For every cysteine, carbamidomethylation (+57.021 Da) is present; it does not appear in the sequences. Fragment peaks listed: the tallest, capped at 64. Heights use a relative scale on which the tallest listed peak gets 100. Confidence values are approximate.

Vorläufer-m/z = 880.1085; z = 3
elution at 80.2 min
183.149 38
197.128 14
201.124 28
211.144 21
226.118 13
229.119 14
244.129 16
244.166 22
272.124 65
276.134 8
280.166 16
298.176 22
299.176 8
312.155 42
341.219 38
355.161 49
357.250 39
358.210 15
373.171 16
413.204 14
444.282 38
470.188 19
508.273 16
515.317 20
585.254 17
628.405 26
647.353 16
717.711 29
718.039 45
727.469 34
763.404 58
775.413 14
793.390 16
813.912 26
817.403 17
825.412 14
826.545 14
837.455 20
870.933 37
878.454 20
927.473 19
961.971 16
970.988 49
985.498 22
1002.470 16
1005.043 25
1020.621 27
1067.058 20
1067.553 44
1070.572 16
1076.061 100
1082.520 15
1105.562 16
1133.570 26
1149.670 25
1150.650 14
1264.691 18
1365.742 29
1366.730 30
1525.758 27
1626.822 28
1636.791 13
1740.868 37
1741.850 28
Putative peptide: (carb)-DITDPLSLNTCTDEGHVVLASPLK
Est. probability: 99%
Not ruled out: n/a
Modifications: carbamylation on the N-terminus
Theoretical neutral mass: 2637.2956 Da
Mass error: +3.1 ppm
Share of listed intensity explained: 62%
Bonds covered: 19 of 23
Order not fixed by the main ion series: D1-I2, G15-H16, P22-K24
Ions assigned: 183.149 [int. PL-CO] | 201.124 [int. LS] | 211.144 [int. PL] | 244.129 [a2] | 272.124 [b2] | 280.166 [int. PLS-H2O] | 298.176 [int. PLS] | 355.161 [b3-H2O] | 357.250 [y3] | 373.171 [b3] | 413.204 [int. DPLS] | 444.282 [y4] | 470.188 [b4-H2O] | 515.317 [y5] | 585.254 [b5] | 628.405 [y6] | 727.469 [y7] | 813.912 [y15++] | 826.545 [y8] | 870.933 [y16++] | 927.473 [y17++] | 961.971 [y18-H2O++] | 970.988 [y18++] | 1020.621 [y10] | 1067.058 [y20-H2O++] | 1067.553 [y20-NH3++] | 1076.061 [y20++] | 1133.570 [y21++] | 1149.670 [y11] | 1264.691 [y12] | 1365.742 [y13] | 1525.758 [y14] | 1626.822 [y15] | 1740.868 [y16]

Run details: Organism: Homo sapiens. Digested with trypsin. Method used for fragmentation: HCD.